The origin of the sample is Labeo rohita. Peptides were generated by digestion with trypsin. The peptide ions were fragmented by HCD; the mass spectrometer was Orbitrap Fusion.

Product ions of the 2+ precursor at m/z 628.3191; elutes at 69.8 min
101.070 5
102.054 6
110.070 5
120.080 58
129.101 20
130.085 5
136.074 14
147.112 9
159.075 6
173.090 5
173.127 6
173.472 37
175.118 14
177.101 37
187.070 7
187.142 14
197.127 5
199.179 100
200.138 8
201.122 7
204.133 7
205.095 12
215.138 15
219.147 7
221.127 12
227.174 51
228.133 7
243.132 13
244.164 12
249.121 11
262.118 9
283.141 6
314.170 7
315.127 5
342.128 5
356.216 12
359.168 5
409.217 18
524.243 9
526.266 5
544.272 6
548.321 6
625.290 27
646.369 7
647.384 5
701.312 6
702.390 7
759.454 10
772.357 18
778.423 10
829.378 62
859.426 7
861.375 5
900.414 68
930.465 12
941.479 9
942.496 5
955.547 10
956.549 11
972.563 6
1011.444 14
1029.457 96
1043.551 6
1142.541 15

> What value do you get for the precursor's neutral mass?
The calculation (m/z − 1.00728) × 2 returns 1254.624 Da.

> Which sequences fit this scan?
LLEAGFTDSFR, 0.99

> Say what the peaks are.
mz,ion
175.118,y1 +R
409.217,y3 +SF
524.243,y4 +D
625.290,y5 +T
772.357,y6 +F
829.378,y7 +G
900.414,y8 +A
1029.457,y9 +E
1142.541,y10 +L
227.174,b2 +LL
356.216,b3 +E
1011.444,y9-H2O
199.179,a2
177.101,GF-CO internal
205.095,GF internal
215.138,LE-CO internal
221.127,FT-CO internal
243.132,LE internal
249.121,FT internal
314.170,LEA internal
102.054,imm E
120.080,imm F

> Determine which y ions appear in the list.
y1, y3, y4, y5, y6, y7, y8, y9 and y10.